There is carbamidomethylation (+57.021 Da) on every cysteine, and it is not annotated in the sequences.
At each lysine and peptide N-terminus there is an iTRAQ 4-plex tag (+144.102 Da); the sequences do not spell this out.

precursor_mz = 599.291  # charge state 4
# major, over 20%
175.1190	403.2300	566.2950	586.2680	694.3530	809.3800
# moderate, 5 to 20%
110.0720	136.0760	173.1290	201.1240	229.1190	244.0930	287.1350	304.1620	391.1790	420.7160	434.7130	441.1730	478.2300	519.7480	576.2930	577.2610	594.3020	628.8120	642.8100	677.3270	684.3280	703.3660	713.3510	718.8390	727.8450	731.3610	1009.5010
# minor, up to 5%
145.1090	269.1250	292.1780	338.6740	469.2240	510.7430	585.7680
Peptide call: FQSSHHSTDITSLDQYVER (near certain, 99%)
Elemental formula: C100[13C]3H156N29[15N]O36
Calculated mass: 2393.1370 Da
Bonds covered: 14 of 18
Source protein: Endoplasmin (Hsp90b1, P08113)
Precursor neutral mass: 2393.135 Da
Annotation:
immonium H: 110.0720
immonium Y: 136.0760
cleaved tag: 145.1090
int SL-28: 173.1290
y1: 175.1190
int SL: 201.1240
int DI: 229.1190
int DQ: 244.0930
y2-17: 287.1350
b1: 292.1780
y2: 304.1620
y5-18^2: 338.6740
b9^3: 391.1790
y3: 403.2300
b6^2: 434.7130
int HSTD: 441.1730
b7-18^2: 469.2240
b7^2: 478.2300
b8-18^2: 519.7480
y4: 566.2950
b4-18: 576.2930
b9-18^2: 577.2610
b9^2: 586.2680
b4: 594.3020
b10^2: 642.8100
y5-17: 677.3270
b11-18^2: 684.3280
y5: 694.3530
a5: 703.3660
b5-18: 713.3510
b12-18^2: 727.8450
b5: 731.3610
y6: 809.3800
y8: 1009.5010

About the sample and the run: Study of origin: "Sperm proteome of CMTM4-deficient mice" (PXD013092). The sample was sourced from Mus musculus. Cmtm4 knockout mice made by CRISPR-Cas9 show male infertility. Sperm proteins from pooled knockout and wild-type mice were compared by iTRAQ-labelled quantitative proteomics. Sample conditions: material: sperm; itraq mix: Cmtm4 knockout and wild type. The protease here was trypsin. The experiment used Q Exactive as its mass spectrometer.